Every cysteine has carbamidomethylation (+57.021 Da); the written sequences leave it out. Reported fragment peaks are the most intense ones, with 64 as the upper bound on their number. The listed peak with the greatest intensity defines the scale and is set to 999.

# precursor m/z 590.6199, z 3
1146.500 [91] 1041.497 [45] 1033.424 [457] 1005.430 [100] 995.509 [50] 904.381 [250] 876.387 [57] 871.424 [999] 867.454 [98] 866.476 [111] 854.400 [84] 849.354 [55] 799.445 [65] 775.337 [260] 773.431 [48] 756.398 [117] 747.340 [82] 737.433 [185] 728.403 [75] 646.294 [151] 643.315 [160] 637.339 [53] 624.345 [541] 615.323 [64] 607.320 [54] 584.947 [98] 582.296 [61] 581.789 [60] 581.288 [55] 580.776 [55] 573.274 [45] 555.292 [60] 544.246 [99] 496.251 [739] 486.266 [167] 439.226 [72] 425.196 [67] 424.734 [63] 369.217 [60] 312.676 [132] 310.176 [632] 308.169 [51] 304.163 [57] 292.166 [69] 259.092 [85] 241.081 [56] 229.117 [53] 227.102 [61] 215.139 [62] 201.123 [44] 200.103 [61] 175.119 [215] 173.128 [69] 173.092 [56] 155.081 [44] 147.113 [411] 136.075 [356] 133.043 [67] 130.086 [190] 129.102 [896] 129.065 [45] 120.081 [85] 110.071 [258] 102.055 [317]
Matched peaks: 102.055 = imm. E, 120.081 = b2-NH3 2+, 133.043 = imm. C(cam), 136.075 = imm. Y, 173.128 = internal-VT-CO, 175.119 = y1, 201.123 = internal-VT, 241.081 = internal-EE-H2O, 259.092 = internal-EE, 304.163 = y5-NH3 2+, 312.676 = y5 2+, 369.217 = y6 2+, 424.734 = y7-H2O 2+, 439.226 = y3, 486.266 = b4, 496.251 = y4, 584.947 = precursor-NH3 3+, 607.320 = y5-NH3, 624.345 = y5, 646.294 = b5, 737.433 = y6, 747.340 = a6, 775.337 = b6, 866.476 = y7, 876.387 = a7, 904.381 = b7, 995.509 = y8, 1005.430 = a8, 1033.424 = b8, 1146.500 = b9
Match: RVTECEEEIKGYTR (0.99)
Mods: only the fixed ones | Chemical formula: C73H120N22O27S | Precursor error: -2.0 ppm | Bonds covered: 9 of 13 | Protein: Tropomyosin (DPMN_114642, A0A9D4QRY0) | Order not fixed by the main ion series: R1-E4, Y12-T13
Likely co-fragmented peptide: RGENSVLDYK, 2+, precursor 590.80. Ions: 147.113 = y1, 310.176 = y2, 544.246 = b5, 643.315 = b6, 756.398 = b7, 871.424 = b8

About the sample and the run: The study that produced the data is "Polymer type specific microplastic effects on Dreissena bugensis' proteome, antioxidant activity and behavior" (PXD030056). Species: Dreissena rostriformis bugensis. Sample conditions: material: digestive gland. The digestion used trypsin. Source instrument: Q Exactive HF-X.